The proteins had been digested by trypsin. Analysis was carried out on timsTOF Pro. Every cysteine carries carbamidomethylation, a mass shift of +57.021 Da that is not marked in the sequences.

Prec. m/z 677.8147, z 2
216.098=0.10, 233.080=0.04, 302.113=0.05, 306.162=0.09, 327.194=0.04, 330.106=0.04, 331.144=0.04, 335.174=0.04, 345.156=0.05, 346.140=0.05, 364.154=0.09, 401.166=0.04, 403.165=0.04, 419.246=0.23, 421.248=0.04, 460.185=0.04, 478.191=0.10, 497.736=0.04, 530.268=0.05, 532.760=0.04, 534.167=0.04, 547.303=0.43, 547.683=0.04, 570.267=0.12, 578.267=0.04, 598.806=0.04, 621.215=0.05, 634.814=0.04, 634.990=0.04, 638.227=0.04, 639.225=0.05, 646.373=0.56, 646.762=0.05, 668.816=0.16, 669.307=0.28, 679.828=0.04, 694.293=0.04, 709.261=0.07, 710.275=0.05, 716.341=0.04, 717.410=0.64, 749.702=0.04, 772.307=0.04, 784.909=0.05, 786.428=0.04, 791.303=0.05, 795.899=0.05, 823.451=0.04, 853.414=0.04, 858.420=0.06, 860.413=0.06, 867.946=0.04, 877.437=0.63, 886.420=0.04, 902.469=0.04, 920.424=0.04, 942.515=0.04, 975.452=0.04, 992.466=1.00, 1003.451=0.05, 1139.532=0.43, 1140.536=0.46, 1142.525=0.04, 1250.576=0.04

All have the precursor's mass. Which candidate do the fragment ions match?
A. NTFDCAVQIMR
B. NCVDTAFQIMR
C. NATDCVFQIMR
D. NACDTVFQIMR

A, that is, NTFDCAVQIMR.

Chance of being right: 0.99
Identified fragments:
306.162,y2 +MR
419.246,y3 +I
547.303,y4 +Q
646.373,y5 +V
717.410,y6 +A
877.437,y7 +C
992.466,y8 +D
1139.532,y9 +F
570.267,y9^2
216.098,b2 +NT
478.191,b4 +FD
638.227,b5 +C
709.261,b6 +A
530.268,y4-NH3
860.413,y7-NH3
975.452,y8-NH3
345.156,b3-H2O
346.140,b3-NH3
460.185,b4-H2O
791.303,b7-NH3
335.174,a3
668.816,precursor-H2O^2
669.307,precursor-NH3^2
331.144,CAV internal
364.154,TFD internal
1140.536,y9 isotope